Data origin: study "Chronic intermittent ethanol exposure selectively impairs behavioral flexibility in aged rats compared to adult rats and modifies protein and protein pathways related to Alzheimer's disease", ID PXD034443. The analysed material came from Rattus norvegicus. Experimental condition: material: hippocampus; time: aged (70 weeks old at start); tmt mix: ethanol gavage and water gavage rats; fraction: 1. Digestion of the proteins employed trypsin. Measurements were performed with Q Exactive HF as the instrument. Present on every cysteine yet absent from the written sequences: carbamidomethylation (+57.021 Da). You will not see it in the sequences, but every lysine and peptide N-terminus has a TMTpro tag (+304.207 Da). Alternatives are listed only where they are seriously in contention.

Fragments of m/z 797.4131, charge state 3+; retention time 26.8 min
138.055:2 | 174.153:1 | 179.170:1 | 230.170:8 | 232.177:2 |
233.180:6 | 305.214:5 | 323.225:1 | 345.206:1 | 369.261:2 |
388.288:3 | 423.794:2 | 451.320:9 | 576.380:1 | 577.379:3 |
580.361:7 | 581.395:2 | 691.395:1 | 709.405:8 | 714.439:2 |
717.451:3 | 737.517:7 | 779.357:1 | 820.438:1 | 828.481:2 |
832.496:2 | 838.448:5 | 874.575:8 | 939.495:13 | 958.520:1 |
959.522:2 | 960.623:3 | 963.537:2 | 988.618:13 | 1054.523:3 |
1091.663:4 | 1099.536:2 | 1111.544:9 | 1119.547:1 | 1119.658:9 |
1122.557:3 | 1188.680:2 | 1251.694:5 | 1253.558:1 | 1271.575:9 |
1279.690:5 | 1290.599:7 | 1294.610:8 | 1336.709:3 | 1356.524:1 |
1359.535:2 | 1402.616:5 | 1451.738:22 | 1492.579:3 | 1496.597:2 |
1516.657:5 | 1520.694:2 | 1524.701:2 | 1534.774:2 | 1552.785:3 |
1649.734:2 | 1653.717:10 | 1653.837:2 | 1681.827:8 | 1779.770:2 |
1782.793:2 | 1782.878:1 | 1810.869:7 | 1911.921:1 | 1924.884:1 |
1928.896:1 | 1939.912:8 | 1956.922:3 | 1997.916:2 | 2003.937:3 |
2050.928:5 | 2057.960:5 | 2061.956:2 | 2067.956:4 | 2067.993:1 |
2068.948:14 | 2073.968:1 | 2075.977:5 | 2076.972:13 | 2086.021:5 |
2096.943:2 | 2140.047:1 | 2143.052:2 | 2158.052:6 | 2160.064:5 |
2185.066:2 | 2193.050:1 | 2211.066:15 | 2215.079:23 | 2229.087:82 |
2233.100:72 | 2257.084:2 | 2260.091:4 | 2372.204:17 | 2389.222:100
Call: KHNMCGDTEEEK
Estimated confidence: 99%
Mods: only the fixed ones
Calculated monoisotopic mass: 2389.2188 Da
Precursor mass error: -0.5 ppm
Matched intensity: 29%
Backbone bonds with an ion: 11 of 11
Measured neutral mass: 2389.217 Da
Residues the ladder does not order: none
Fragment annotation: b7 (1451.738), b3 (988.618), y5 (939.495), y11 (1653.717), y1 (451.320), b4 (1119.658), y7 (1111.544), y8 (1271.575), b2 (874.575), b9 (1681.827), y3 (709.405), b11 (1939.912), b10 (1810.869), b1 (737.517), y2 (580.361), y10 (1516.657), cleaved tag (305.214), y9 (1402.616), y4 (838.448), b5 (1279.690), a5 (1251.694), a4 (1091.663), b6 (1336.709), y6 (1054.523), a3 (960.623), b8 (1552.785), b1^2 (369.261), b8-H2O (1534.774), a9 (1653.837), a11 (1911.921), y8-H2O (1253.558), y4-H2O (820.438), y3-H2O (691.395), a10 (1782.878)